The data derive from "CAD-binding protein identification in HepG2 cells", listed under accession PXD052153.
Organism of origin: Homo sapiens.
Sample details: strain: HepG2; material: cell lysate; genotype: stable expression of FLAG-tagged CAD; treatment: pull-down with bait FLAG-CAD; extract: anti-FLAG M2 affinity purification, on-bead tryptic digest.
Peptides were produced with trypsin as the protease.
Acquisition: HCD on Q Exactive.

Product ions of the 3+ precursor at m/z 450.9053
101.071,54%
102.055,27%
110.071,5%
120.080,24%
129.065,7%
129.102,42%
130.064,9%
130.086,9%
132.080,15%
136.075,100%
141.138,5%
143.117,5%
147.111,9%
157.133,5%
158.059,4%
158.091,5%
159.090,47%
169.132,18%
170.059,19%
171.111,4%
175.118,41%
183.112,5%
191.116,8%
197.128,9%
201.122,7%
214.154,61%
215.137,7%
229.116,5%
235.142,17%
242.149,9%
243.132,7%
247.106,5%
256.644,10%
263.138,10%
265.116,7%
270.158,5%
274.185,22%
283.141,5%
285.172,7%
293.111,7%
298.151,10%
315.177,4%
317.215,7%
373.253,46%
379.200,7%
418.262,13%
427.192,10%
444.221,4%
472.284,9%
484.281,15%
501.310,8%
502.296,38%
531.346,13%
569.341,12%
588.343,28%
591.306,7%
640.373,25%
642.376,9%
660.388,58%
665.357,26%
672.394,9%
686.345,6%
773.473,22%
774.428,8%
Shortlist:
  WKEIEYEVVR, firm
Mods: none
Theoretical neutral mass: 1349.6980 Da
Precursor mass error: -2.9 ppm
Explained intensity: 38%
Cleavages seen: 7 of 9
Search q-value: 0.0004
Observed mass: 1349.694 Da
Specificity: one end was not made by the enzyme
Order not shown by the fragments: W1-K2, I4-E5
What each peak is:
136.075 → Y immonium
159.090 → W immonium
373.253 → y3+
175.118 → y1+
502.296 → y4+
102.055 → E immonium
665.357 → y5+
274.185 → y2+
484.281 → y4-H2O+
427.192 → b3-NH3+
298.151 → b2-NH3+
686.345 → b5+
158.091 → b2++
444.221 → b3+
315.177 → b2+